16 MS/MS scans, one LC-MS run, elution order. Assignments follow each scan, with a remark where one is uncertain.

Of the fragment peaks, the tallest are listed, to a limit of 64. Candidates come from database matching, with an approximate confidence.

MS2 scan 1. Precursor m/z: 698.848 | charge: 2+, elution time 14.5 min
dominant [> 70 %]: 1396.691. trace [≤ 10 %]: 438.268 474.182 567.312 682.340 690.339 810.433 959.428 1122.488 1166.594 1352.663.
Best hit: TEDQLKDEYKK (probable, 90%)
Peak assignments: 1396.691 -> precursor; 1166.594 -> y9; 959.428 -> b8; 474.182 -> b4; 438.268 -> y3; 567.312 -> y4; 682.340 -> y5; 690.339 -> precursor-NH3 2+; 810.433 -> y6; 1122.488 -> b9

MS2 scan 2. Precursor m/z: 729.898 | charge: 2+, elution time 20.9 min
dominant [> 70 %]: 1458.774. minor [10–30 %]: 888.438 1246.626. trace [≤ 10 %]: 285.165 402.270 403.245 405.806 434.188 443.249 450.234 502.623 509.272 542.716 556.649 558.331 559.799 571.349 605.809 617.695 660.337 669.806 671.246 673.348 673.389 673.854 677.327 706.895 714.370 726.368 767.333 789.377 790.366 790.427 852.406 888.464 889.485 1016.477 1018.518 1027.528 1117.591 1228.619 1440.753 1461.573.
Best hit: IVETKVEEEVQR (probable, 90%)
Peak assignments: 1458.774 -> precursor; 1246.626 -> y10; 888.438 -> y7; 1228.619 -> y10-H2O; 789.377 -> y6; 673.348 -> y11 2+; 660.337 -> y5; 1117.591 -> y9; 443.249 -> b4; 571.349 -> b5; 285.165 -> y2-H2O

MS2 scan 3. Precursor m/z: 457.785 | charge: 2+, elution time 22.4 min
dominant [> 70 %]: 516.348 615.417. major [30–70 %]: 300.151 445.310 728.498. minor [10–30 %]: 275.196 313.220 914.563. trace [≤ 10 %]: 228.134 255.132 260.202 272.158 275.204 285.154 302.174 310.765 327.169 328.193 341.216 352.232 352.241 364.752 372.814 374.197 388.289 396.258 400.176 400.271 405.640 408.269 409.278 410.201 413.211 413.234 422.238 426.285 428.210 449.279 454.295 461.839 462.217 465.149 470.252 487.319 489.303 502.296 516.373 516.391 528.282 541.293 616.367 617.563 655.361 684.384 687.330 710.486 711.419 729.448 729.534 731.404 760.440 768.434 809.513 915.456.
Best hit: DALVAGLKK (secure, 99%)
Peak assignments: 615.417 -> y6; 516.348 -> y5; 728.498 -> y7; 300.151 -> b3; 445.310 -> y4; 914.563 -> precursor; 341.216 -> internal LVAG; 275.204 -> y2; 364.752 -> y7 2+; 400.271 -> y8 2+; 228.134 -> internal VAG; 272.158 -> a3; 388.289 -> y3; 470.252 -> b5

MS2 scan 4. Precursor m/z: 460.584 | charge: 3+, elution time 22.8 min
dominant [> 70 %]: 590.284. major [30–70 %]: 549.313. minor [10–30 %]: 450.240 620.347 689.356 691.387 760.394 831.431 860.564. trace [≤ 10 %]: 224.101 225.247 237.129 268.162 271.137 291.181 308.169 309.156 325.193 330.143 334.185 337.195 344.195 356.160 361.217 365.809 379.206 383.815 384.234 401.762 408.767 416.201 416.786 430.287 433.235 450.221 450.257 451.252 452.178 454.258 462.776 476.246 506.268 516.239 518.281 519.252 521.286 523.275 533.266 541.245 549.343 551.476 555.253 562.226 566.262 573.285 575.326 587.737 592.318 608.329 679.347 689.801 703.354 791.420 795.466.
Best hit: HVAAAVAAVGGDVSR (secure, 99%)
Peak assignments: 590.284 -> y6; 549.313 -> b6; 620.347 -> b7; 691.387 -> b8; 450.240 -> b5; 689.356 -> y7; 831.431 -> y9; 760.394 -> y8; 379.206 -> b4; 361.217 -> y3; 533.266 -> y5; 476.246 -> y4; 337.195 -> b8-H2O 2+; 308.169 -> b3; 516.239 -> y5-NH3; 344.195 -> y3-NH3

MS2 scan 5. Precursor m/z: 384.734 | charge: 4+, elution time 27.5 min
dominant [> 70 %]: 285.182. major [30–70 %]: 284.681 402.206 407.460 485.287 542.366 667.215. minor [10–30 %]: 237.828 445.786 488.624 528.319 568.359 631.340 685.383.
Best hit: QRVAIARALVGEPR (uncertain, 60%)
Peak assignments: 284.681 -> b5 2+; 568.359 -> b5

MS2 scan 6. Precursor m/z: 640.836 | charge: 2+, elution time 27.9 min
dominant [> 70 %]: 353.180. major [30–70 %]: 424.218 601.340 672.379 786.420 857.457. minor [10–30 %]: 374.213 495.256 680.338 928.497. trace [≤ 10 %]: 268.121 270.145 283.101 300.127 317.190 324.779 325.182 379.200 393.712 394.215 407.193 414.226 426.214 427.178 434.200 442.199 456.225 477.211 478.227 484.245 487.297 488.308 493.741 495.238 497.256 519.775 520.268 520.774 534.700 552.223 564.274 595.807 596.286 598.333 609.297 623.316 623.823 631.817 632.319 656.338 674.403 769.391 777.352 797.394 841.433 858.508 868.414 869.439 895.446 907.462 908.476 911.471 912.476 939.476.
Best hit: (-17.03)-QLQAANANIGAAR (secure, 99%)
Peak assignments: 353.180 -> b3; 786.420 -> y8; 424.218 -> b4; 672.379 -> y7; 857.457 -> y9; 601.340 -> y6; 928.497 -> y10; 495.256 -> b5; 680.338 -> b7; 374.213 -> y4; 769.391 -> y8-NH3; 609.297 -> b6; 487.297 -> y5; 520.774 -> y11-NH3 2+ isotope; 520.268 -> y11-NH3 2+; 325.182 -> a3; 777.352 -> b8-NH3; 632.319 -> precursor-NH3 2+; 317.190 -> y3; 393.712 -> y8 2+; 911.471 -> y10-NH3; 907.462 -> b9; 478.227 -> b5-NH3; 407.193 -> b4-NH3; 300.127 -> internal NAN

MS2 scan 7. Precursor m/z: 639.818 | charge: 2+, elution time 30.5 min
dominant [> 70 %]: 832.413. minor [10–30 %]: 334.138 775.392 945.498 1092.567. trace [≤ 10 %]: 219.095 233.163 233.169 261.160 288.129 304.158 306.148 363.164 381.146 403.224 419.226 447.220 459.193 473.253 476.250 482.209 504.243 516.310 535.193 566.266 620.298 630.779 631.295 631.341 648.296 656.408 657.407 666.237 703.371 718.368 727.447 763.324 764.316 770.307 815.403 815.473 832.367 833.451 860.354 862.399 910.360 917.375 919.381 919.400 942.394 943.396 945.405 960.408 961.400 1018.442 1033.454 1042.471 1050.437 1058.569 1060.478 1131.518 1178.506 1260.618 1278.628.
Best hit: DFALGETADAIR (probable, 90%)
Peak assignments: 832.413 -> y8; 775.392 -> y7; 334.138 -> b3; 945.498 -> y9; 419.226 -> a4; 473.253 -> y9 2+; 504.243 -> b5; 447.220 -> b4; 1278.628 -> precursor; 476.250 -> a5

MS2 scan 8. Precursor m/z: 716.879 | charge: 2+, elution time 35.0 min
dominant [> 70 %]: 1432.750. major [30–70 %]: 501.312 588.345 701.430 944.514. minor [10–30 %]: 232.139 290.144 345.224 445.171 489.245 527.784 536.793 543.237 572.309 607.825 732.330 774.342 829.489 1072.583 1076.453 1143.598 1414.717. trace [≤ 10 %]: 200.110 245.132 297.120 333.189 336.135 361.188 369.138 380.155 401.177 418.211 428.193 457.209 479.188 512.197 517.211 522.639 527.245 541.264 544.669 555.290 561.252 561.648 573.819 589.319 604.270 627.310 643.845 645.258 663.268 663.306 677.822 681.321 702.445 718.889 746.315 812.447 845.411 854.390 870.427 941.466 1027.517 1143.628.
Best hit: FAAAQDQLSGVLGR (secure, 99%)
Peak assignments: 1432.750 -> precursor; 588.345 -> y6; 501.312 -> y5; 944.514 -> y9; 701.430 -> y7; 1143.598 -> y11; 536.793 -> y10 2+; 345.224 -> y3; 1072.583 -> y10; 829.489 -> y8; 489.245 -> b5; 572.309 -> y11 2+; 527.784 -> y10-H2O 2+; 607.825 -> y12 2+; 232.139 -> y2; 732.330 -> b7; 333.189 -> a4; 604.270 -> b6; 845.411 -> b8; 361.188 -> b4

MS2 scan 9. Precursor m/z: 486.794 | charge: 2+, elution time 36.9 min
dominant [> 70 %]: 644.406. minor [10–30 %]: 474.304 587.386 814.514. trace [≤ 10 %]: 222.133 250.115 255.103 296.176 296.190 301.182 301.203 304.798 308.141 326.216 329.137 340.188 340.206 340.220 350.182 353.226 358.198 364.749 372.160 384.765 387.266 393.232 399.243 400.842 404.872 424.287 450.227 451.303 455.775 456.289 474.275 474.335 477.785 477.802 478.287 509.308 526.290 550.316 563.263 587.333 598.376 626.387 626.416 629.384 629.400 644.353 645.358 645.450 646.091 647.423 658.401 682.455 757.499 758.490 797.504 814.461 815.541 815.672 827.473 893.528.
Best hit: GTGLGLSLVR (secure, 99%)
Peak assignments: 644.406 -> y6; 587.386 -> y5; 474.304 -> y4; 814.514 -> y8; 757.499 -> y7; 387.266 -> y3; 478.287 -> precursor-NH3 2+; 399.243 -> y8-NH3 2+; 477.785 -> precursor-H2O 2+; 456.289 -> y4-H2O

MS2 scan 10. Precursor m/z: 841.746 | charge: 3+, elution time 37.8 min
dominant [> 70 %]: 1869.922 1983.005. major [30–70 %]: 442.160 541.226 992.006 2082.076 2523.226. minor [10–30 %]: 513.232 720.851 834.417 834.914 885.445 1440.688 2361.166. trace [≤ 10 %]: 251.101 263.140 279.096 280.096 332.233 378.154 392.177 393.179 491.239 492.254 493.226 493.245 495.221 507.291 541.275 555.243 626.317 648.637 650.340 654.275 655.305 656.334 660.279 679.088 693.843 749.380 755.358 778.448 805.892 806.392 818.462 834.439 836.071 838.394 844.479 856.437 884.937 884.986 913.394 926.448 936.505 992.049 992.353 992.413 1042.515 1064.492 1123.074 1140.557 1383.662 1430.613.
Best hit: YDYVITTGGIGPTHDDITADSIAK (probable, 90%)
Peak assignments: 1983.005 -> y20; 1869.922 -> y19; 442.160 -> b3; 992.006 -> y20 2+; 2523.226 -> precursor; 541.226 -> b4; 2082.076 -> y21; 1440.688 -> y14; 834.914 -> y17 2+ isotope; 513.232 -> a4; 885.445 -> y18 2+ isotope; 720.851 -> y14 2+; 834.417 -> y17 2+; 884.937 -> y18 2+; 1383.662 -> y13; 836.071 -> precursor-NH3 3+; 1123.074 -> y22 2+; 755.358 -> b6; 263.140 -> internal YV; 806.392 -> y16 2+ isotope; 279.096 -> b2; 838.394 -> b7-H2O; 818.462 -> y8; 251.101 -> a2; 926.448 -> y19-H2O 2+; 805.892 -> y16 2+; 1140.557 -> b11

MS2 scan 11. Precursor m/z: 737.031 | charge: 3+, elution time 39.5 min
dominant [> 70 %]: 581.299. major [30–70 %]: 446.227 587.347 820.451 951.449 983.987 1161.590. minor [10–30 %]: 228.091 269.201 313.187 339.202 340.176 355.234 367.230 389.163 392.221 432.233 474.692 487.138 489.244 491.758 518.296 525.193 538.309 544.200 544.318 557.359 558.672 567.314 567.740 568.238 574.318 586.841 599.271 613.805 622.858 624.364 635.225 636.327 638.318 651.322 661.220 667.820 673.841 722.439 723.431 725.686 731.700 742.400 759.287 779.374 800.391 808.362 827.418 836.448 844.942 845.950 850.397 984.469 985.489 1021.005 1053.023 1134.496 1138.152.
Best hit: NGAYDGDATTPALAAVFKPSDK (probable, 90%)
Peak assignments: 820.451 -> y7; 446.227 -> y4; 983.987 -> y19 2+; 574.318 -> y5; 844.942 -> y17 2+; 538.309 -> y10 2+

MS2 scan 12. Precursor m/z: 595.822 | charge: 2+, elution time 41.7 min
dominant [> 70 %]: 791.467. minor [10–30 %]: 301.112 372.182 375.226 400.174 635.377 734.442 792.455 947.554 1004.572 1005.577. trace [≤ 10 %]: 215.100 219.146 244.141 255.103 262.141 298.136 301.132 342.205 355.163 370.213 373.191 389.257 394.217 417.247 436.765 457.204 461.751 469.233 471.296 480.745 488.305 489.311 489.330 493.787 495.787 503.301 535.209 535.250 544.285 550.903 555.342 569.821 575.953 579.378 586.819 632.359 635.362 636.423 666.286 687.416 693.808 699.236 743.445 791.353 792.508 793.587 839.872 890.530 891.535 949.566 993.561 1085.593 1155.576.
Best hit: DAGGVGVFIIDK (secure, 99%)
Peak assignments: 791.467 -> y7; 301.112 -> b4; 635.377 -> y5; 1004.572 -> y10; 734.442 -> y6; 947.554 -> y9; 375.226 -> y3; 457.204 -> b6; 262.141 -> y2; 890.530 -> y8; 417.247 -> internal GVFI; 586.819 -> precursor-H2O 2+; 436.765 -> y8-H2O 2+; 488.305 -> y4; 493.787 -> y10-H2O 2+

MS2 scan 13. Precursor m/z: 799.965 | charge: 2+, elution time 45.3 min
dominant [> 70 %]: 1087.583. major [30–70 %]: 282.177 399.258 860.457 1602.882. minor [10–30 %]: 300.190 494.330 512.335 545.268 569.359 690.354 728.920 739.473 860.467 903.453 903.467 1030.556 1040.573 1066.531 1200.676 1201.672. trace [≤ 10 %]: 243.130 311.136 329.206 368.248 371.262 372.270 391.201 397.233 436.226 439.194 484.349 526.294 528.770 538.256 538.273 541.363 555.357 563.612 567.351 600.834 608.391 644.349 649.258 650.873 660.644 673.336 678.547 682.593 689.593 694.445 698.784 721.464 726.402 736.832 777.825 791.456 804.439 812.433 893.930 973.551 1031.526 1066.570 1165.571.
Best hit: VSIVIGGLGLNAQTTR (probable, 90%)
Peak assignments: 1087.583 -> y11; 399.258 -> b4; 860.457 -> y8; 282.177 -> b3-H2O; 1030.556 -> y10; 1201.672 -> y12 isotope; 1200.676 -> y12; 300.190 -> b3; 690.354 -> y6; 494.330 -> b5-H2O; 569.359 -> b6; 739.473 -> b8; 512.335 -> b5; 721.464 -> b8-H2O; 973.551 -> y9; 484.349 -> a5; 600.834 -> y12 2+; 371.262 -> a4; 791.456 -> precursor-NH3 2+; 673.336 -> y6-NH3

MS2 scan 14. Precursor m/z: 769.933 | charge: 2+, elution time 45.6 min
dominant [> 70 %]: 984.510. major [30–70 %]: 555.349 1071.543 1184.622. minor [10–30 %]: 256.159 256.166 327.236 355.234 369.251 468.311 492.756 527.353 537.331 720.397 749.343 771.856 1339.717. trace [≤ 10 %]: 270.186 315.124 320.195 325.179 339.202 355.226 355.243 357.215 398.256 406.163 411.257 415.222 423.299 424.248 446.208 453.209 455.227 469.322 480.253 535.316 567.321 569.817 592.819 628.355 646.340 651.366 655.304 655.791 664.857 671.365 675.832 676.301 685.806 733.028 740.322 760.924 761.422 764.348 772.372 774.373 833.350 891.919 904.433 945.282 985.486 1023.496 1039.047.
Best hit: VVGVLSPIEQLGGDR (probable, 90%)
Peak assignments: 984.510 -> y9; 1184.622 -> y11; 1071.543 -> y10; 555.349 -> b6; 256.166 -> b3; 327.236 -> a4; 369.251 -> internal VGVL; 527.353 -> a6; 355.234 -> b4; 720.397 -> y14 2+; 468.311 -> b5; 492.756 -> y9 2+; 357.215 -> internal GVLS; 774.373 -> y7; 761.422 -> precursor-NH3 2+; 592.819 -> y11 2+; 411.257 -> internal LSPI; 760.924 -> precursor-H2O 2+

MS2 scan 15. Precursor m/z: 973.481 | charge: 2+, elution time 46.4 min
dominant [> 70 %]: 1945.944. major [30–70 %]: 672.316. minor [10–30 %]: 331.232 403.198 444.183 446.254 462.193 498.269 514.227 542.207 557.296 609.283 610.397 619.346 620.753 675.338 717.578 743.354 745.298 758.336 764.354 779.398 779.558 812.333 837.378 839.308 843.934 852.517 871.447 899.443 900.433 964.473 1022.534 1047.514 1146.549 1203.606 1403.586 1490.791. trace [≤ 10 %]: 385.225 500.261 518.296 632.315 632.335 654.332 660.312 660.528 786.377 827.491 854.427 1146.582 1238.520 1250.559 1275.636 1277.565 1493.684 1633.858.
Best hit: LQDSLDAGVGNLMDADLAK (probable, 90%)
Peak assignments: 1945.944 -> precursor; 672.316 -> b6; 1047.514 -> y10; 1203.606 -> y12; 899.443 -> b9; 557.296 -> b5; 743.354 -> b7; 871.447 -> a9; 331.232 -> y3; 446.254 -> y4; 964.473 -> precursor-H2O 2+; 632.335 -> y6; 786.377 -> y16-H2O 2+; 1146.582 -> y11

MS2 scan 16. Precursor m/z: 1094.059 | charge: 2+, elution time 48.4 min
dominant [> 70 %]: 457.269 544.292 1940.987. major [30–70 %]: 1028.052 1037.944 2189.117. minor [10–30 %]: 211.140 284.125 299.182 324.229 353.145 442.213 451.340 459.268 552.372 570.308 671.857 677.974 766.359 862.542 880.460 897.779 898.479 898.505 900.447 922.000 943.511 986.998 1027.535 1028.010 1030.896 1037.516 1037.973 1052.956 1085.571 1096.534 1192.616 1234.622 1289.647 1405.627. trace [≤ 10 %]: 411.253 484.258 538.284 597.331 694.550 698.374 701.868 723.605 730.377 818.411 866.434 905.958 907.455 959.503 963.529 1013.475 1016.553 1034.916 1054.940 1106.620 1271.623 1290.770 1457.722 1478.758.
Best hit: ILRPAAYSGSASDPAWSPLLD (probable, 90%)
Peak assignments: 457.269 -> y4; 544.292 -> y5; 1940.987 -> b19; 1027.535 -> b20 2+; 1037.516 -> y20 2+; 898.479 -> y8; 284.125 -> internal DPA; 324.229 -> internal PLL; 880.460 -> y8-H2O; 1289.647 -> b13; 730.377 -> y6; 1271.623 -> b13-H2O; 905.958 -> b18-NH3 2+; 1013.475 -> y9; 1016.553 -> b10; 1457.722 -> b15; 484.258 -> internal WSPL

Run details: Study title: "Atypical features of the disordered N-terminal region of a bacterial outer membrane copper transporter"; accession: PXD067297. The sample under study is from Caulobacter vibrioides NA1000. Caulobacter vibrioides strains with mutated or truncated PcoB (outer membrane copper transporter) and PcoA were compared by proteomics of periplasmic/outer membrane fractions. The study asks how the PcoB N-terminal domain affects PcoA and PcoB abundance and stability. Experimental condition: strain: NA1000; medium: PYE. The proteins underwent trypsin digestion. The mass spectrometer was timsTOF Pro.